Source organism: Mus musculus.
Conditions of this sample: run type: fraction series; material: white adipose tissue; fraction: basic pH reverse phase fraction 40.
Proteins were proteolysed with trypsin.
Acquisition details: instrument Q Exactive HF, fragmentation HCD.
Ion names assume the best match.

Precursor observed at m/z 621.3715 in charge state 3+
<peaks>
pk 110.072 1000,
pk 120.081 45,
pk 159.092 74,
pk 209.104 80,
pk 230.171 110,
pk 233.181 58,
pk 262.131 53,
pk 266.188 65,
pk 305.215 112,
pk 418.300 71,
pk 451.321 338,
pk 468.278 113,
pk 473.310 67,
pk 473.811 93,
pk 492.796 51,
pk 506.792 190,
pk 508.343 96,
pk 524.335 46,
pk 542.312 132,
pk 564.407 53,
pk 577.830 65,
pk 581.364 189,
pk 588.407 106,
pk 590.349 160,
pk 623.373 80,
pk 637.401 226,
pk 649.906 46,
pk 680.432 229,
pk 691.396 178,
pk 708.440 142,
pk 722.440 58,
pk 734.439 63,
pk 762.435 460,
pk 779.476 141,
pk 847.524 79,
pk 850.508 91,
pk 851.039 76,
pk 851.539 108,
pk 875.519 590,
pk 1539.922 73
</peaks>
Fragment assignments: imm. H = 110.07, imm. W = 159.09, internal HA = 209.10, whole tag = 305.22, b1 = 418.30, y1 = 451.32, b7^2 = 506.79, b8^2 = 542.31, b9^2 = 577.83, b3 = 590.35, y2 = 637.40, b4 = 691.40, y3 = 708.44, a5 = 734.44, b5 = 762.44, y4 = 779.48, a6 = 847.52, y5 = 850.51, b6 = 875.52
Best candidate: [TMTpro]-LGDTALHAAAWK[TMTpro]
Confidence: strong
Monoisotopic mass: 1861.0707 Da
Error: +11.8 ppm
Intensity explained: 70%
Bonds covered: 10 of 11
Protein's organism: Mus musculus
Neutral mass: 1861.093 Da
Order not shown by the fragments: G2-D3